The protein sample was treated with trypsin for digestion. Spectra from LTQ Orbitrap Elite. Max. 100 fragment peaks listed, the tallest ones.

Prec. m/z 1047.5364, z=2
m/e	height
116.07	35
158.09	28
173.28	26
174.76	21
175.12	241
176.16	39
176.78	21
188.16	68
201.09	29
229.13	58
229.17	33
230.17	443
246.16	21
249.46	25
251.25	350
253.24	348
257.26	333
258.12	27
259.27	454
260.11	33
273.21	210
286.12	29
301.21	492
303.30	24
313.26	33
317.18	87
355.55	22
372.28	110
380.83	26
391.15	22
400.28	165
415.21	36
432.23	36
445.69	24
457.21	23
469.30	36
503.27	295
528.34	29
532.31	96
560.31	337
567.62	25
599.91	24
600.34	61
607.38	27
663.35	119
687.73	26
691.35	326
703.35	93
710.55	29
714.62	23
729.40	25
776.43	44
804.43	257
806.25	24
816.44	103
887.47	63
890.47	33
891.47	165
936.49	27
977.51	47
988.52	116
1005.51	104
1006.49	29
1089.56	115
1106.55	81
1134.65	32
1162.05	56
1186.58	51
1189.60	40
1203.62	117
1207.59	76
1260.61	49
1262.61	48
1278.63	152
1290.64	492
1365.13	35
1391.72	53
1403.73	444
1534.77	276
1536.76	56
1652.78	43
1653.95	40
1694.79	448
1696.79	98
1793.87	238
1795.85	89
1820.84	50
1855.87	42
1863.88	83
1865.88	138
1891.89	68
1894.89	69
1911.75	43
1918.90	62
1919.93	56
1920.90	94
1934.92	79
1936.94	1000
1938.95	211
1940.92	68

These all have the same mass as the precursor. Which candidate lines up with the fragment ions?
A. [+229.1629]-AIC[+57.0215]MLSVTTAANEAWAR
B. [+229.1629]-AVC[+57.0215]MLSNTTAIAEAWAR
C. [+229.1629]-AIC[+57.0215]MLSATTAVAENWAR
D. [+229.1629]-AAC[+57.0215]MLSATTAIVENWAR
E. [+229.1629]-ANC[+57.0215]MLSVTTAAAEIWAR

B, that is, [+229.1629]-AVC[+57.0215]MLSNTTAIAEAWAR. Matched b and y ions per candidate: 8 for A, 26 for B, 7 for C, 8 for D and 14 for E.

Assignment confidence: 99%
Ions assigned: y1 175.12 | y2 246.16 | y3 432.23 | y4 503.27 | y6 703.35 | y7 816.44 | y8 887.47 | y9 988.52 | y10 1089.56 | y11 1203.62 | y12 1290.64 | y13 1403.73 | y14 1534.77 | y15 1694.79 | y16 1793.87 | b1 301.21 | b2 400.28 | b3 560.31 | b4 691.35 | b5 804.43 | b6 891.47 | b7 1005.51 | b8 1106.55 | b9 1207.59 | b10 1278.63 | b11 1391.72 | y1-NH3 158.09 | y2-NH3 229.13 | y3-NH3 415.21 | y11-NH3 1186.58 | b9-H2O 1189.60 | b10-H2O 1260.61 | a1 273.21 | a2 372.28 | a3 532.31 | a4 663.35 | a5 776.43 | a7 977.51 | int. AE 201.09 | int. AW 258.12 | int. VC[+57.0215] 260.11 | int. VC[+57.0215]M 391.15 | intact tag 230.17